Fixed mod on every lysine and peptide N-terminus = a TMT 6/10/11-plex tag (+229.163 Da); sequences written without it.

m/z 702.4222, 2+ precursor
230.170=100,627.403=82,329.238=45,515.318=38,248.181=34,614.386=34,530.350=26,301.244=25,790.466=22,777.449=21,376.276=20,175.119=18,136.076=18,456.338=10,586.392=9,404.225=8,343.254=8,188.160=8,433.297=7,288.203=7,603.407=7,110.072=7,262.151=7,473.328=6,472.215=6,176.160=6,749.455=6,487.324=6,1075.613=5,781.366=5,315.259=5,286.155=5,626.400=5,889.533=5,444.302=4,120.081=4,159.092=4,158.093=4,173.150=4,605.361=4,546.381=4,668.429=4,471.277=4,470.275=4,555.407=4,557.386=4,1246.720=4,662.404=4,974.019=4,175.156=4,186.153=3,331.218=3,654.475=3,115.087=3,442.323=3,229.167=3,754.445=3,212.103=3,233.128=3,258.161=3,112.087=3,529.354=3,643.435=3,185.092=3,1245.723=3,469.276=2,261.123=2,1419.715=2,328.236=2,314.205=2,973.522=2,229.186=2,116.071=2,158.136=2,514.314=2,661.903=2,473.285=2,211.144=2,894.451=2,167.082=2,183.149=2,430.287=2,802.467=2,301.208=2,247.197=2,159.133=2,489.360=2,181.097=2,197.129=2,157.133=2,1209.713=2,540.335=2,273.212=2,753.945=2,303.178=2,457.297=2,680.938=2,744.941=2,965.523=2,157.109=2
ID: VWVYPPGK (0.99)
Calculated monoisotopic mass: 1402.8379 Da
Precursor error: -5.7 ppm
Explained intensity: 61%
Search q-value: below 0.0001
Protein match: Hemopexin (HPX, F6X1I8)
Measured neutral mass: 1402.830 Da
Peak identities: y1 (376.28), y2 (433.30), y3 (530.35), y4 (627.40), y4^2 (314.21), y5 (790.47), y6 (889.53), y7 (1075.61), b1 (329.24), b2 (515.32), b3 (614.39), b4 (777.45), a1 (301.24), a2 (487.32), a3 (586.39), a4 (749.46), int YP-CO (233.13), int WV-CO (258.16), int YP (261.12), int WV (286.16), Y immonium (136.08), W immonium (159.09), whole tag (230.17)
Further peaks fit a co-eluting peptide: VLSRPNALELPSMYQR [z=3] - y1 (175.12), y2 (303.18), b2 (442.32), b3 (529.35), y6 (781.37), y7 (894.45), b9 (1209.71)

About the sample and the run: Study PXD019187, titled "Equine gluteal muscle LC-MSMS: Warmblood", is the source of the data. Taxonomy: Equus caballus. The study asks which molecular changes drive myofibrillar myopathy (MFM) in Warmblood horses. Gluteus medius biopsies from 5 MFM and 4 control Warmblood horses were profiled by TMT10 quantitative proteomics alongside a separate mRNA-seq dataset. Sample conditions: strain: Warmblood; material: gluteus medius muscle; mixed groups: myofibrillar myopathy and control horses in one TMT10 set; extract: RIPA buffer protein extract, tryptic peptides. Protease: trypsin. Spectra from Q Exactive HF.